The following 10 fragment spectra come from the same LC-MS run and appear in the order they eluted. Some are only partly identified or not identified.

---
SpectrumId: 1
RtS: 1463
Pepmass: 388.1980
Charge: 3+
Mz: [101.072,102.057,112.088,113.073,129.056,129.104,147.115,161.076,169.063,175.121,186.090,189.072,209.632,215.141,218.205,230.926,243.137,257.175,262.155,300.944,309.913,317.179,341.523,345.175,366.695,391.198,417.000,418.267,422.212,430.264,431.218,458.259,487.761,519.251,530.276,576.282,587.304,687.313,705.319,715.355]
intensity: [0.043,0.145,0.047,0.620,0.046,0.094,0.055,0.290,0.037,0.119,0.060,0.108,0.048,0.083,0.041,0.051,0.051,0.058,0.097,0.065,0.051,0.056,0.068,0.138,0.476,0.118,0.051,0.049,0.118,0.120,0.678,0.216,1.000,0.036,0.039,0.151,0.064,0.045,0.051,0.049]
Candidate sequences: no reliable match

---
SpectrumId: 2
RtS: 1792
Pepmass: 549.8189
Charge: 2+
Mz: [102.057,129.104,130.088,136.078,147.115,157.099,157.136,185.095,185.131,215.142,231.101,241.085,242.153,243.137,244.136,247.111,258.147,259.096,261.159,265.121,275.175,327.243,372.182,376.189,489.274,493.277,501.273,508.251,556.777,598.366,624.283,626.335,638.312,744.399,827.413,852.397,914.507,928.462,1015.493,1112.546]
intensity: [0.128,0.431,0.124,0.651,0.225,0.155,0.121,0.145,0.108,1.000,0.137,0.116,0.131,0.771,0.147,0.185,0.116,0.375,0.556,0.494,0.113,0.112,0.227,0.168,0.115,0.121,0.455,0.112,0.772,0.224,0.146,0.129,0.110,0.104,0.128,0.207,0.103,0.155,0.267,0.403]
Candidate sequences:
1) LAGIKDPEQK, probability 99%
Molecular formula: C48H83N13O16
Calculated mass: 1097.6081 Da
Peaks accounted for: {"147.115": "y1+", "275.175": "y2+", "501.273": "y4+", "744.399": "y6+", "914.507": "y8+", "493.277": "y9++", "185.131": "b2+", "242.153": "b3+", "598.366": "b6+", "129.104": "y1-H2O+", "130.088": "y1-NH3+", "258.147": "y2-NH3+", "157.136": "a2+", "102.057": "imm E"}
Probable co-eluting peptide: IEEYPSTSNHIDNK, charge 3, m/z 549.60; its peaks: b2+ 243.137, y2+ 261.159, b3+ 372.182, y3+ 376.189, y4+ 489.274, y5+ 626.335, y7+ 827.413, y8+ 928.462, y9+ 1015.493, y10+ 1112.546

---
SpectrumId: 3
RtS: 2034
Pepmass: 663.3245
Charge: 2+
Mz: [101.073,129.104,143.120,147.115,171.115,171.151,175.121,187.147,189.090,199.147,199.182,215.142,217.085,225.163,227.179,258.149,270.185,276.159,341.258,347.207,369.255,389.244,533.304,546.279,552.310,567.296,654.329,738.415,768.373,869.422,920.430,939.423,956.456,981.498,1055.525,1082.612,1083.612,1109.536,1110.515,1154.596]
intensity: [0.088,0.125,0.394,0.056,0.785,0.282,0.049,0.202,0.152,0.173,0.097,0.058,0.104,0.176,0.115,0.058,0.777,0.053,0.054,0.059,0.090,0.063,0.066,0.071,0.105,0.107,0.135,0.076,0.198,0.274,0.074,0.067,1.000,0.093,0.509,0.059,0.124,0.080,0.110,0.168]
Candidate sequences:
1) SEQDQSVYLEK, probability 90%
Molecular formula: C56H88N14O23
Calculated mass: 1324.6147 Da
Peaks accounted for: {"147.115": "y1+", "276.159": "y2+", "389.244": "y3+", "552.310": "y4+", "738.415": "y6+", "981.498": "y8+", "217.085": "b2+", "129.104": "y1-H2O+", "258.149": "y2-H2O+", "546.279": "y9-H2O++", "189.090": "a2+", "101.073": "imm Q"}
Probable co-eluting peptide: AVVVSTNSGYTAR, charge 2, m/z 662.85; its peaks: b2+ 171.115, y1+ 175.121, b3+ 270.185, y3+ 347.207, b4+ 369.255, y5+ 567.296, y6+ 654.329, y7+ 768.373, y8+ 869.422, y9+ 956.456, y10+ 1055.525, y11+ 1154.596

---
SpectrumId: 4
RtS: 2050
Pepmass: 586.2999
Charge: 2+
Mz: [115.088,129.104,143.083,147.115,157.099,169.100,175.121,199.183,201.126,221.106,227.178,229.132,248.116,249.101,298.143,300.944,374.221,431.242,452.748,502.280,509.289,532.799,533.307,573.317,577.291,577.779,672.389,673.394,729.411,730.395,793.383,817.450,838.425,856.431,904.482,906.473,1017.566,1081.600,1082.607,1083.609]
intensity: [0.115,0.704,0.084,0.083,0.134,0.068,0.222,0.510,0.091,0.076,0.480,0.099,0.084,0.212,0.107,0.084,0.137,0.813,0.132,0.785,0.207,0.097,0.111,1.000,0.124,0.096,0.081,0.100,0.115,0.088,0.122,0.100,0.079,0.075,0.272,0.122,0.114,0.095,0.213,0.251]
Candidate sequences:
1) QHLGTMDLEK, probability 90%
Molecular formula: C49H82N14O17S
Calculated mass: 1170.5703 Da
From protein: PTS glucose transporter subunit IIA (C122C_1135, A0A9Q3SYD2)
Peaks accounted for: {"147.115": "y1+", "793.383": "y7+", "906.473": "y8+", "248.116": "b2-H2O+", "249.101": "b2-NH3+", "577.291": "precursor-H2O++", "577.779": "precursor-NH3++"}

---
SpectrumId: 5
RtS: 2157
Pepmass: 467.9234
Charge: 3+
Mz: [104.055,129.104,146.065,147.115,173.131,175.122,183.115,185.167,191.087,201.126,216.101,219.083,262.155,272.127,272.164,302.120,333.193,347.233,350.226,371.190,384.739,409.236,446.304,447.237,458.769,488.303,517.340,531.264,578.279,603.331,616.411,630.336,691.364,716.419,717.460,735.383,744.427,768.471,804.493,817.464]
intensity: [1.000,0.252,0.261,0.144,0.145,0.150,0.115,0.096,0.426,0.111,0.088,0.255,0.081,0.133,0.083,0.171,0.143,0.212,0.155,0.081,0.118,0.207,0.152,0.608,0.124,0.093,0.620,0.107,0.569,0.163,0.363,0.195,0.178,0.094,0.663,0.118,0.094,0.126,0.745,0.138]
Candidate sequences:
1) NEELVTLDGQKR, probability 90%
Molecular formula: C58H100N18O22
Calculated mass: 1400.7260 Da
Peaks accounted for: {"175.122": "y1+", "488.303": "y4+", "603.331": "y5+", "716.419": "y6+", "817.464": "y7+", "409.236": "y7++", "458.769": "y8++", "216.101": "a2+"}

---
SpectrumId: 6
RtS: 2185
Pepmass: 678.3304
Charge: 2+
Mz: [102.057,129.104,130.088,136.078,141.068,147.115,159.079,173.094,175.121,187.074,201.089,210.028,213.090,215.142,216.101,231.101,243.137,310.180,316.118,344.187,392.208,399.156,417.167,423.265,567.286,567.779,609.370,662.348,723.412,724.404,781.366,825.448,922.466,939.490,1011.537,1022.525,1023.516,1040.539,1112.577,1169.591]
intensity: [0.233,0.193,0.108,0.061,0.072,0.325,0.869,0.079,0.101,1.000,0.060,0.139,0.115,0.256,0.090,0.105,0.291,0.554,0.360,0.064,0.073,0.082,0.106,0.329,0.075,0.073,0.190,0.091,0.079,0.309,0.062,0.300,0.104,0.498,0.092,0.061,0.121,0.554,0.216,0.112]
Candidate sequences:
1) DAETNTDSVIYK, probability 99%
Molecular formula: C57H90N14O24
Calculated mass: 1354.6252 Da
Peaks accounted for: {"147.115": "y1+", "310.180": "y2+", "423.265": "y3+", "609.370": "y5+", "724.404": "y6+", "825.448": "y7+", "939.490": "y8+", "1040.539": "y9+", "1169.591": "y10+", "187.074": "b2+", "316.118": "b3+", "417.167": "b4+", "129.104": "y1-H2O+", "130.088": "y1-NH3+", "922.466": "y8-NH3+", "1022.525": "y9-H2O+", "1023.516": "y9-NH3+", "399.156": "b4-H2O+", "159.079": "a2+", "173.094": "int. AE-CO", "201.089": "int. AE", "213.090": "int. ET-H2O", "216.101": "int. TN", "231.101": "int. ET", "102.057": "imm E", "136.078": "imm Y"}

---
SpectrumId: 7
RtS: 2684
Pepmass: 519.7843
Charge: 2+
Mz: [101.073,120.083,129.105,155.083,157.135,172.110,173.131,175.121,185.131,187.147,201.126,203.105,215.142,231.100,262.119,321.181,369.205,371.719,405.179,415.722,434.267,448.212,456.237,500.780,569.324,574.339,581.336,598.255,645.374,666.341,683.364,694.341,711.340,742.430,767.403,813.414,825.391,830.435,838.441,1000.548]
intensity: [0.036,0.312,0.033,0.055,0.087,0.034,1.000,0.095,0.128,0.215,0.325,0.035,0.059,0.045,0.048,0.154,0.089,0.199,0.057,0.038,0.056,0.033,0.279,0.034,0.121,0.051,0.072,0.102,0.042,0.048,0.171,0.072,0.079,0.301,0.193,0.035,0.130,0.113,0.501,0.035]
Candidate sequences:
1) SLAGEFISSK, probability 99%
Molecular formula: C46H75N11O16
Calculated mass: 1037.5393 Da
From protein: Exopolyphosphatase (C122C_0193, A0A9Q3SUC7)
Peaks accounted for: {"321.181": "y3+", "434.267": "y4+", "581.336": "y5+", "767.403": "y7+", "838.441": "y8+", "201.126": "b2+", "129.105": "y1-H2O+", "173.131": "a2+", "157.135": "int. LA-CO", "185.131": "int. LA", "405.179": "int. AGEF", "120.083": "imm F"}

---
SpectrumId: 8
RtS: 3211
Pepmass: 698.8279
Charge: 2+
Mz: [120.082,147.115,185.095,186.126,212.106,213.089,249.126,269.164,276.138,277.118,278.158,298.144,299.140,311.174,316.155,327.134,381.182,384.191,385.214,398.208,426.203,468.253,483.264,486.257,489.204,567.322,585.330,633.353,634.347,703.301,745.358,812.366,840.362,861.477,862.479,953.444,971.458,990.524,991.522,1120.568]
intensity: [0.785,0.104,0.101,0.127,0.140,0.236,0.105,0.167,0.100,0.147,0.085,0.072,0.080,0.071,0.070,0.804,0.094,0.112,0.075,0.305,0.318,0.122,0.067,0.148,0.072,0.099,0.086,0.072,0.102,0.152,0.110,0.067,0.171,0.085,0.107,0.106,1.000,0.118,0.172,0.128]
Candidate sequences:
1) DPNVPEFDVDHI, probability 90%
Molecular formula: C62H89N15O22
Calculated mass: 1395.6307 Da
Peaks accounted for: {"269.164": "y2+", "384.191": "y3+", "483.264": "y4+", "745.358": "y6+", "971.458": "y8+", "213.089": "b2+", "327.134": "b3+", "426.203": "b4+", "953.444": "y8-H2O+", "185.095": "a2+", "299.140": "a3+", "398.208": "a4+", "212.106": "int. PN", "311.174": "int. PNV", "489.204": "int. PEFD", "703.301": "int. PEFDVD", "120.082": "imm F"}

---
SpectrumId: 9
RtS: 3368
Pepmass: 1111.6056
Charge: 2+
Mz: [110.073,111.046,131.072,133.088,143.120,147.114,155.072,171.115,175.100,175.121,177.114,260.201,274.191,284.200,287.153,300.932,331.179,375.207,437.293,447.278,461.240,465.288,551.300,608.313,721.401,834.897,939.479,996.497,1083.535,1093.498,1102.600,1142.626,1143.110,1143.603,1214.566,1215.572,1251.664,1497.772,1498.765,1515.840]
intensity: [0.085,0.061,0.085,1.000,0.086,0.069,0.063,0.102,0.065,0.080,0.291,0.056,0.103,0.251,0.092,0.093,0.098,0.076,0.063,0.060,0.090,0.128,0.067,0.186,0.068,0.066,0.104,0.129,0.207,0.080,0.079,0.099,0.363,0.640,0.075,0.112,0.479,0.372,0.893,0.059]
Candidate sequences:
1) VSGGLHGVGASVVNALSTNLDVR, probability 90%
Molecular formula: C94H160N30O32
Calculated mass: 2221.1815 Da
Peaks accounted for: {"175.121": "y1+", "274.191": "y2+", "1102.600": "y10+", "1515.840": "y15+", "551.300": "b6+", "721.401": "y14-NH3++", "110.073": "imm H"}

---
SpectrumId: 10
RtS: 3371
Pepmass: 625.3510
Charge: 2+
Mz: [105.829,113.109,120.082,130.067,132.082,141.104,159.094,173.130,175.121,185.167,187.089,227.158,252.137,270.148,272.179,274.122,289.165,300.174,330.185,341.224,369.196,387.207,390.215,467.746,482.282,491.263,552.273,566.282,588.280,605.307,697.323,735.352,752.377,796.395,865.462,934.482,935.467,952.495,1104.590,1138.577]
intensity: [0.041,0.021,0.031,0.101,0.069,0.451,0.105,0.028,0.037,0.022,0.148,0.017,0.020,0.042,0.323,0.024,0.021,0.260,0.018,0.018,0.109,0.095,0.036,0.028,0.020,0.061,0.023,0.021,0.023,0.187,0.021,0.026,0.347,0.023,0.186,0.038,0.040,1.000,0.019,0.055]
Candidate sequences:
1) LVQLVMPYMR, probability 90%
Molecular formula: C57H96N14O13S2
Calculated mass: 1248.6723 Da
Peaks accounted for: {"175.121": "y1+", "566.282": "y4+", "697.323": "y5+", "796.395": "y6+", "341.224": "b3+", "185.167": "a2+"}
Probable co-eluting peptide: LWSLFNTTNR, charge 2, m/z 626.33; its peaks: y2+ 289.165, b2+ 300.174, b3+ 387.207, y3+ 390.215, y4+ 491.263, y5+ 605.307, y6+ 752.377, y7+ 865.462, y8+ 952.495, y9+ 1138.577

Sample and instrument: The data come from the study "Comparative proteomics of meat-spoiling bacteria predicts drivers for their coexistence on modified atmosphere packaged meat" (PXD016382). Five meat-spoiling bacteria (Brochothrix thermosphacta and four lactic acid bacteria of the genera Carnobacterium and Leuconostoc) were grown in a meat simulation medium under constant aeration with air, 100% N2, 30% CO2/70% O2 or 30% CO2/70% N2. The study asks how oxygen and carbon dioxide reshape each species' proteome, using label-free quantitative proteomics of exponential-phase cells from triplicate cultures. The sample: material: bacterial cells; medium: meat simulation medium; time: exponential growth phase. Cleavage enzyme: trypsin. Fragment spectra were generated by HCD and measured on Q Exactive HF-X.